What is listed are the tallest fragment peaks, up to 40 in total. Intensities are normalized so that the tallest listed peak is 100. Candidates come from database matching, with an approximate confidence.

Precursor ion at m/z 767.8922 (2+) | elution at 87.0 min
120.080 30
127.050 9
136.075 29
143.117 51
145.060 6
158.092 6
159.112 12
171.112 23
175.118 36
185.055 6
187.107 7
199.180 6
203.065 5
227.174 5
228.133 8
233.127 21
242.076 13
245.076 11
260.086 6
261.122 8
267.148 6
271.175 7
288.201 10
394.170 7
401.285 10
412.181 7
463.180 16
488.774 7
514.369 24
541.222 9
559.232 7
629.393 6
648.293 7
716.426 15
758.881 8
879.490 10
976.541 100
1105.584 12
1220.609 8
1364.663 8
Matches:
1. GLGSDEPYSDILLR (near certain)
Modified residues: none; Explained intensity: 88%; Cleavages seen: 12 of 13; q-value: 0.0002; Residues the ladder does not order: G1-L2
Fragment ions:
120.080 30 unknown
127.050 9 internal-GS-H2O
136.075 29 imm. Y
143.117 51 a2+
145.060 6 internal-GS
158.092 6 y1-NH3+
159.112 12 unknown
171.112 23 b2+
175.118 36 y1+
185.055 6 internal-SD-H2O
187.107 7 unknown
199.180 6 internal-IL-CO
203.065 5 internal-SD
227.174 5 internal-IL
228.133 8 b3+
233.127 21 internal-PY-CO
242.076 13 internal-GSD-H2O
245.076 11 internal-DE
260.086 6 internal-GSD
261.122 8 internal-PY
267.148 6 unknown
271.175 7 y2-NH3+
288.201 10 y2+
394.170 7 unknown
401.285 10 y3+
412.181 7 b5-H2O+
463.180 16 internal-PYSD
488.774 7 y8++
514.369 24 y4+
541.222 9 b6-H2O+
559.232 7 b6+
629.393 6 y5+
648.293 7 unknown
716.426 15 y6+
758.881 8 parent-H2O++
879.490 10 y7+
976.541 100 y8+
1105.584 12 y9+
1220.609 8 y10+
1364.663 8 y12+

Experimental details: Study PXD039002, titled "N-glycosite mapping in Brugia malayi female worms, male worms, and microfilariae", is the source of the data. The sample is from Brugia malayi. Sample details: material: microfilariae; time: microfilariae; treatment: PNGase F deglycosylation in 18O water; extract: total tryptic peptides (no enrichment). Digestion enzyme: trypsin. Data were collected with HCD fragmentation on Q Exactive.